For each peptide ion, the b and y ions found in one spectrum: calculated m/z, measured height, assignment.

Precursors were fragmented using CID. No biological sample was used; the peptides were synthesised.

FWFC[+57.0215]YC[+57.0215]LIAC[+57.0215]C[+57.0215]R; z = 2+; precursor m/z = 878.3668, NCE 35
1. [334.155, 9.0] = b2
2. [335.150, 6.0] = y2
3. [476.712, 1.0] = y7 2+
4. [481.223, 3.0] = b3
5. [495.180, 29.0] = y3
6. [566.217, 100.0] = y4
7. [638.259, 2.0] = y9 2+
8. [641.254, 3.0] = b4
9. [679.301, 23.0] = y5
10. [792.385, 16.0] = y6
11. [804.317, 12.0] = b5
12. [952.416, 26.0] = y7
13. [964.348, 4.0] = b6
14. [1077.432, 13.0] = b7
15. [1115.479, 18.0] = y8
16. [1190.516, 51.0] = b8
17. [1261.553, 19.0] = b9
18. [1275.510, 25.0] = y9
19. [1421.584, 5.0] = b10
20. [1422.578, 29.0] = y10
21. [1581.615, 4.0] = b11

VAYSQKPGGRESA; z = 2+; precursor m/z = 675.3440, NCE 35
1. [334.176, 14.0] = b3
2. [387.711, 2.0] = b7 2+
3. [401.214, 9.0] = y8 2+
4. [421.208, 15.0] = b4
5. [462.231, 12.0] = y4
6. [508.760, 41.0] = y10 2+
7. [519.252, 12.0] = y5
8. [522.783, 21.0] = b10 2+
9. [549.267, 40.0] = b5
10. [576.274, 30.0] = y6
11. [587.304, 29.0] = b11 2+
12. [590.291, 100.0] = y11 2+
13. [625.810, 45.0] = y12 2+
14. [630.820, 70.0] = b12 2+
15. [774.414, 6.0] = b7
16. [801.421, 94.0] = y8
17. [888.457, 2.0] = b9
18. [929.480, 30.0] = y9
19. [1016.512, 31.0] = y10
20. [1044.558, 3.0] = b10
21. [1179.575, 12.0] = y11

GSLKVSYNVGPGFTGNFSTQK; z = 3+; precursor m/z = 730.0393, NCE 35
1. [258.145, 1.0] = b3
2. [275.171, 2.0] = y2
3. [376.219, 10.0] = y3
4. [386.240, 2.0] = b4
5. [425.227, 3.0] = b8 2+
6. [441.719, 1.0] = y8 2+
7. [463.251, 15.0] = y4
8. [474.761, 8.0] = b9 2+
9. [485.308, 4.0] = b5
10. [503.272, 9.0] = b10 2+
11. [515.254, 5.0] = y9 2+
12. [551.798, 2.0] = b11 2+
13. [572.340, 6.0] = b6
14. [580.309, 7.0] = b12 2+
15. [592.291, 72.0] = y11 2+
16. [610.320, 6.0] = y5
17. [620.801, 100.0] = y12 2+
18. [653.843, 24.0] = b13 2+
19. [670.336, 16.0] = y13 2+
20. [704.367, 37.0] = b14 2+
21. [724.362, 6.0] = y6
22. [735.404, 3.0] = b7
23. [781.384, 45.0] = y7
24. [789.899, 7.0] = b16 2+
25. [808.889, 2.0] = y15 2+
26. [849.446, 18.0] = b8
27. [852.405, 2.0] = y16 2+
28. [863.433, 22.0] = b17 2+
29. [882.432, 40.0] = y8
30. [901.939, 2.0] = y17 2+
31. [906.949, 12.0] = b18 2+
32. [948.515, 45.0] = b9
33. [957.473, 5.0] = b19 2+
34. [965.987, 2.0] = y18 2+
35. [1005.536, 48.0] = b10
36. [1021.503, 11.0] = b20 2+
37. [1022.529, 6.0] = y19 2+
38. [1029.500, 9.0] = y9
39. [1086.521, 3.0] = y10
40. [1159.611, 3.0] = b12
41. [1183.574, 18.0] = y11
42. [1240.596, 13.0] = y12
43. [1306.679, 1.0] = b13

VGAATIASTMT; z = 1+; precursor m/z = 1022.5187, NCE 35
1. [513.303, 19.4] = b6
2. [584.340, 30.6] = b7
3. [623.307, 11.1] = y6
4. [671.372, 13.9] = b8
5. [724.355, 5.6] = y7
6. [772.420, 41.7] = b9
7. [795.392, 5.6] = y8
8. [903.460, 100.0] = b10

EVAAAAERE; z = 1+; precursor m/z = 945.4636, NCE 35
1. [304.162, 6.0] = y2
2. [371.193, 1.0] = b4
3. [433.204, 1.0] = y3
4. [442.230, 2.0] = b5
5. [504.241, 2.0] = y4
6. [513.267, 3.0] = b6
7. [575.278, 3.0] = y5
8. [642.309, 3.0] = b7
9. [646.315, 3.0] = y6
10. [717.353, 4.0] = y7
11. [798.410, 32.0] = b8
12. [816.421, 100.0] = y8

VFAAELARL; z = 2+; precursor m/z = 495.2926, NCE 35
1. [247.144, 32.0] = b2
2. [288.203, 14.0] = y2
3. [318.181, 17.0] = b3
4. [336.706, 2.0] = y6 2+
5. [359.240, 20.0] = y3
6. [372.224, 3.0] = y7 2+
7. [389.218, 11.0] = b4
8. [429.745, 76.0] = b8 2+
9. [445.758, 8.0] = y8 2+
10. [472.324, 35.0] = y4
11. [518.261, 11.0] = b5
12. [601.367, 31.0] = y5
13. [631.345, 15.0] = b6
14. [672.404, 30.0] = y6
15. [702.382, 14.0] = b7
16. [743.441, 100.0] = y7
17. [858.483, 14.0] = b8
18. [890.509, 5.0] = y8

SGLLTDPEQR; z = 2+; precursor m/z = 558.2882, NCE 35
1. [175.119, 2.0] = y1
2. [258.145, 33.0] = b3
3. [303.178, 3.0] = y2
4. [371.229, 24.0] = b4
5. [429.719, 14.0] = y7 2+
6. [472.277, 21.0] = b5
7. [486.261, 10.0] = y8 2+
8. [529.273, 52.0] = y4
9. [587.304, 24.0] = b6
10. [644.300, 55.0] = y5
11. [745.348, 100.0] = y6
12. [813.399, 3.0] = b8
13. [858.432, 29.0] = y7
14. [941.457, 3.0] = b9

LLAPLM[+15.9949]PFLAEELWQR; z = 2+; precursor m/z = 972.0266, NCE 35
1. [489.257, 3.0] = y3
2. [602.341, 2.0] = y4
3. [655.385, 8.0] = b6
4. [731.383, 1.0] = y5
5. [823.424, 100.0] = y13 2+
6. [858.943, 38.0] = y14 2+
7. [860.426, 9.0] = y6
8. [899.506, 3.0] = b8
9. [915.485, 2.0] = y15 2+
10. [931.463, 6.0] = y7
11. [1012.590, 3.0] = b9
12. [1044.547, 3.0] = y8
13. [1083.627, 2.0] = b10
14. [1191.616, 1.0] = y9
15. [1212.670, 2.0] = b11
16. [1288.668, 28.0] = y10
17. [1435.704, 3.0] = y11
18. [1454.796, 2.0] = b13
19. [1645.841, 3.0] = y13

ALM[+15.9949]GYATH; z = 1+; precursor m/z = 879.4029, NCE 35
1. [257.124, 11.1] = y2
2. [328.162, 53.3] = y3
3. [332.164, 6.7] = b3
4. [389.185, 11.1] = b4
5. [491.225, 22.2] = y4
6. [548.246, 68.9] = y5
7. [552.249, 51.1] = b5
8. [623.286, 95.6] = b6
9. [695.282, 75.5] = y6
10. [724.333, 100.0] = b7
11. [808.366, 13.3] = y7

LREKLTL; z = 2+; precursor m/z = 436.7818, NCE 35
1. [132.102, 6.2] = y1
2. [233.150, 33.3] = y2
3. [270.192, 6.2] = b2
4. [320.711, 14.6] = b5 2+
5. [346.234, 2.1] = y3
6. [371.235, 100.0] = b6 2+
7. [380.240, 78.1] = y6 2+
8. [399.235, 6.2] = b3
9. [474.329, 3.1] = y4
10. [527.330, 29.2] = b4
11. [603.371, 4.2] = y5
12. [640.414, 52.1] = b5
13. [741.462, 10.4] = b6
14. [759.472, 7.3] = y6

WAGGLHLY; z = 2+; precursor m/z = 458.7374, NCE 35
1. [182.081, 11.0] = y1
2. [258.124, 34.0] = b2
3. [295.165, 6.0] = y2
4. [311.658, 4.0] = b6 2+
5. [315.145, 2.0] = b3
6. [368.200, 9.0] = b7 2+
7. [372.167, 2.0] = b4
8. [432.224, 4.0] = y3
9. [485.251, 2.0] = b5
10. [545.308, 2.0] = y4
11. [602.330, 6.0] = y5
12. [622.310, 5.0] = b6
13. [659.351, 100.0] = y6
14. [730.388, 17.0] = y7
15. [735.394, 7.0] = b7

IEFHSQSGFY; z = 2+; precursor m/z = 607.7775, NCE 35
1. [182.081, 16.0] = y1
2. [243.134, 12.0] = b2
3. [329.150, 23.0] = y2
4. [386.171, 6.0] = y3
5. [390.202, 1.0] = b3
6. [443.706, 6.0] = b8 2+
7. [473.203, 14.0] = y4
8. [486.714, 2.0] = y8 2+
9. [517.241, 82.0] = b9 2+
10. [527.261, 11.0] = b4
11. [551.235, 2.0] = y9 2+
12. [614.293, 3.0] = b5
13. [688.294, 9.0] = y6
14. [742.352, 30.0] = b6
15. [825.353, 4.0] = y7
16. [829.384, 24.0] = b7
17. [886.405, 36.0] = b8
18. [972.421, 33.0] = y8
19. [1033.474, 100.0] = b9
20. [1101.464, 3.0] = y9

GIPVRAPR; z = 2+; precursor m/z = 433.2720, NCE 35
1. [171.113, 2.0] = b2
2. [175.119, 11.0] = y1
3. [250.159, 1.0] = y4 2+
4. [272.172, 6.0] = y2
5. [297.690, 1.0] = b6 2+
6. [299.693, 1.0] = y5 2+
7. [343.209, 10.0] = y3
8. [348.219, 100.0] = y6 2+
9. [367.234, 2.0] = b4
10. [404.761, 8.0] = y7 2+
11. [499.310, 3.0] = y4
12. [523.335, 6.0] = b5
13. [594.372, 3.0] = b6
14. [598.378, 3.0] = y5
15. [691.425, 4.0] = b7
16. [695.431, 10.0] = y6